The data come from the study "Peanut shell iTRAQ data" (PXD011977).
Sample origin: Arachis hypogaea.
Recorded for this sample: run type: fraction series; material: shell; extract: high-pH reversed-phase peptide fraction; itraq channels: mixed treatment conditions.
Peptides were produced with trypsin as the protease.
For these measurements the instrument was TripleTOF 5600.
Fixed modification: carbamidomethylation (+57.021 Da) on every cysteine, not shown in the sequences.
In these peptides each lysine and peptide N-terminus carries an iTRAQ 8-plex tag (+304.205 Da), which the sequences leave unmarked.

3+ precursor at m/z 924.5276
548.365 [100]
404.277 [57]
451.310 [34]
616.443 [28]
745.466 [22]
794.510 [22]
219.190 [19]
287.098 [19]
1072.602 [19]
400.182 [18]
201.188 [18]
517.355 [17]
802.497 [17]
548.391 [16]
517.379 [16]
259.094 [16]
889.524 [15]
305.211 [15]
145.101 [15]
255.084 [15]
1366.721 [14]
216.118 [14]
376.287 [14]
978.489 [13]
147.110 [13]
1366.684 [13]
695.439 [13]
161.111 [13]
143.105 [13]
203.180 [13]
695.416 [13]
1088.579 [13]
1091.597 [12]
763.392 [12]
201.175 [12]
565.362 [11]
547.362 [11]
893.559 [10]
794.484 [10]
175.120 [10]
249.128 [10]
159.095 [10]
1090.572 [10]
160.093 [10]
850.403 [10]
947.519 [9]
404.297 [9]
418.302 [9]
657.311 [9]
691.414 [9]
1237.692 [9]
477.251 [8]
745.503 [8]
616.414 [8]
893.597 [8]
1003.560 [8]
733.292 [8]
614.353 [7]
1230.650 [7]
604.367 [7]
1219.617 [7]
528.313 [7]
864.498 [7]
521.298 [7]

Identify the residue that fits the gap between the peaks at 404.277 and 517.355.
Observed difference: 113.078. Matching residue: leucine or isoleucine (L/I). Residue mass: 113.084.

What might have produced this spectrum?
{"VIVEGSGGSFEIGGGDLVVFPK": 0.99}

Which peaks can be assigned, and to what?
287.098,internal-GGGD
305.211,whole tag
376.287,a1
404.277,b1
451.310,y1
517.355,b2
548.365,y2
616.443,b3
695.439,y3
745.466,b4
794.510,y4
802.497,b5
889.524,b6
893.559,y5
1003.560,b8
1072.602,b9-H2O
1237.692,b10
1366.721,b11

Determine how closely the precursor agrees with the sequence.
Referenced to the computed m/z of 924.5195, the error is +8.8 ppm.

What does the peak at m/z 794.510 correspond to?
m/z 794.510 is y4: the last 4 residues (VFPK), charge 1+.